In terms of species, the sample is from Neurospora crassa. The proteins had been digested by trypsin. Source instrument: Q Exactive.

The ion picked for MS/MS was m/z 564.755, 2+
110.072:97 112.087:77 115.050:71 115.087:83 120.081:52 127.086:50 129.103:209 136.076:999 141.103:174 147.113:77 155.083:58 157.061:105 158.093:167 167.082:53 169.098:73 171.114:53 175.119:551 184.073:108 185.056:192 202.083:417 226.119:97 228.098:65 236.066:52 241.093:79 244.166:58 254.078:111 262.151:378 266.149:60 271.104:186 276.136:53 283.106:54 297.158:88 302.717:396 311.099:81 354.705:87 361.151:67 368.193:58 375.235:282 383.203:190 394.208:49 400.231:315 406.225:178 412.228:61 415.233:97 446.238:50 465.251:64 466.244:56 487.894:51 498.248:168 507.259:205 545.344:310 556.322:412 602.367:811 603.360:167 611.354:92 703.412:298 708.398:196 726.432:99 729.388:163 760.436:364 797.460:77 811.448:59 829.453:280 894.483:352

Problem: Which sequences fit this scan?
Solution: SNS(ph)GTGGLLSR, 99%

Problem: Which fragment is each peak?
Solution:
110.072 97 unassigned
112.087 77 Imm-R-NH3
115.050 71 GG internal
115.087 83 unassigned
120.081 52 unassigned
127.086 50 unassigned
129.103 209 unassigned
136.076 999 unassigned
141.103 174 unassigned
147.113 77 unassigned
155.083 58 unassigned
157.061 105 unassigned
158.093 167 y1-NH3
167.082 53 unassigned
169.098 73 unassigned
171.114 53 GL internal
175.119 551 y1
184.073 108 b2-H2O
185.056 192 b2-NH3
202.083 417 b2
226.119 97 unassigned
228.098 65 unassigned
236.066 52 unassigned
241.093 79 unassigned
244.166 58 unassigned
254.078 111 unassigned
262.151 378 y2
266.149 60 unassigned
271.104 186 b3-H3PO4
276.136 53 unassigned
283.106 54 unassigned
297.158 88 unassigned
302.717 396 unassigned
311.099 81 unassigned
354.705 87 unassigned
361.151 67 unassigned
368.193 58 unassigned
375.235 282 y3
383.203 190 unassigned
394.208 49 unassigned
400.231 315 unassigned
406.225 178 unassigned
412.228 61 unassigned
415.233 97 y9-H3PO4 2+
446.238 50 unassigned
465.251 64 unassigned
466.244 56 unassigned
487.894 51 unassigned
498.248 168 unassigned
507.259 205 unassigned
545.344 310 y5
556.322 412 unassigned
602.367 811 y6
603.360 167 unassigned
611.354 92 unassigned
703.412 298 y7
708.398 196 unassigned
726.432 99 unassigned
729.388 163 unassigned
760.436 364 y8
797.460 77 unassigned
811.448 59 unassigned
829.453 280 y9-H3PO4
894.483 352 unassigned